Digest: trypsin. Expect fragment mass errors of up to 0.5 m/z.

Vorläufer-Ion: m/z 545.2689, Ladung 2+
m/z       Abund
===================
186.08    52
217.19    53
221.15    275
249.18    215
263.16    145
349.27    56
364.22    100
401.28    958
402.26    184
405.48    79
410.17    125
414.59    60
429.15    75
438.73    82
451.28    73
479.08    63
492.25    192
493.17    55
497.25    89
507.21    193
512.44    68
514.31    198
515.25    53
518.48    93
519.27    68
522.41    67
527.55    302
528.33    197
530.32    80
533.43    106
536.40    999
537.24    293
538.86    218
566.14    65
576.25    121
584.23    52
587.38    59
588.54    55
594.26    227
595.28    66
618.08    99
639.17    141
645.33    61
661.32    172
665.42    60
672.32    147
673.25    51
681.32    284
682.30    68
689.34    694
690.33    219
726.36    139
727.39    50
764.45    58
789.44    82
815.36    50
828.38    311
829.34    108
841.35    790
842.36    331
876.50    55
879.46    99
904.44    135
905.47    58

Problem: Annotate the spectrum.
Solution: 401.28 is y3 +PER | 514.31 is y4 +I | 661.32 is y5 +F | 789.44 is y6 +Q | 904.44 is y7 +D | 186.08 is b2 +NA | 429.15 is b4 +DQ | 576.25 is b5 +F | 689.34 is b6 +I | 497.25 is y4-NH3 | 672.32 is b6-NH3 | 536.40 is p-H2O++ | 402.26 is y3 13C | 515.25 is y4 13C | 673.25 is b6-NH3 13C | 690.33 is b6 13C | 905.47 is y7 13C

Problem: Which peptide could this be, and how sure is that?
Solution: NADQFIPER (firm)

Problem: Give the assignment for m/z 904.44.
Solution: The identity of the m/z 904.44 peak is y7: the last 7 residues (DQFIPER), charge 1+.

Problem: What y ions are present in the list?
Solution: y3, y4, y5, y6 and y7.